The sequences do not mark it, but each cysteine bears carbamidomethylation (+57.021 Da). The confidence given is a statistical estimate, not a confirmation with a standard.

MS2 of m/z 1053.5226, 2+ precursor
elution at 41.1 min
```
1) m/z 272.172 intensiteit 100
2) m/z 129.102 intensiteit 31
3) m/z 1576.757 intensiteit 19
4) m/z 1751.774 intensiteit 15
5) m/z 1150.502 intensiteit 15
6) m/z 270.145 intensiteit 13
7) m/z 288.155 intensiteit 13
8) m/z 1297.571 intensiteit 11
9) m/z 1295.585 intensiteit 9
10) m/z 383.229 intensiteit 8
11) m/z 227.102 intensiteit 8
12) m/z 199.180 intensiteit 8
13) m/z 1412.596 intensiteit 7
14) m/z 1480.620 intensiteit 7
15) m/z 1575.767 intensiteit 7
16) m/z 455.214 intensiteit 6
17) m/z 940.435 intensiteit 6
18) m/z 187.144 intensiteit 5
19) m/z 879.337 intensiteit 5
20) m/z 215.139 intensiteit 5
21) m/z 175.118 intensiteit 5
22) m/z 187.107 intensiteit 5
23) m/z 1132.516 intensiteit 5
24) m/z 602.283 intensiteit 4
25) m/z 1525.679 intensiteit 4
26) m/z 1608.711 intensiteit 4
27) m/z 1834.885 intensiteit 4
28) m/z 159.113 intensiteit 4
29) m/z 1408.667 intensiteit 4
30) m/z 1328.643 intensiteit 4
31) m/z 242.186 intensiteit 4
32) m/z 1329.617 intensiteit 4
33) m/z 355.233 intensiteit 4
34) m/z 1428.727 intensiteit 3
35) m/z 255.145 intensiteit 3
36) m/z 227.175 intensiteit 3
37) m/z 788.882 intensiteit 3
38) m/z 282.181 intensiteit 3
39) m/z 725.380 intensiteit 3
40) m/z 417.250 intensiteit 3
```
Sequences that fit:
  IIKPEIDFPEGTSEYDPR | high, 90%
Calculated mass: 2105.0317 Da; Precursor error: -0.5 ppm; Explained intensity: 54%; Neutral mass: 2105.031 Da; Residues the ladder does not order: P4-E5, P9-D16
Assignments:
| m/z | ion |
|---|---|
| 175.118 | y1 |
| 199.180 | a2 |
| 227.102 | int(PE) |
| 227.175 | b2 |
| 242.186 | int(IK) |
| 255.145 | y2-NH3 |
| 272.172 | y2 |
| 455.214 | int(PEID) |
| 602.283 | int(PEIDF) |
| 940.435 | y16^2 |
| 1150.502 | y10 |
| 1297.571 | y11 |
| 1412.596 | y12 |
| 1525.679 | y13 |
| 1751.774 | y15 |
| 1834.885 | b16 |

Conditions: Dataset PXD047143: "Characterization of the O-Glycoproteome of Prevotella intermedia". Organism of origin: Prevotella intermedia ATCC 25611 = DSM 20706. Recorded for this sample: strain: ATCC 25611. Enzyme used for proteolysis: trypsin. Tandem mass spectra were obtained on Orbitrap Fusion Lumos.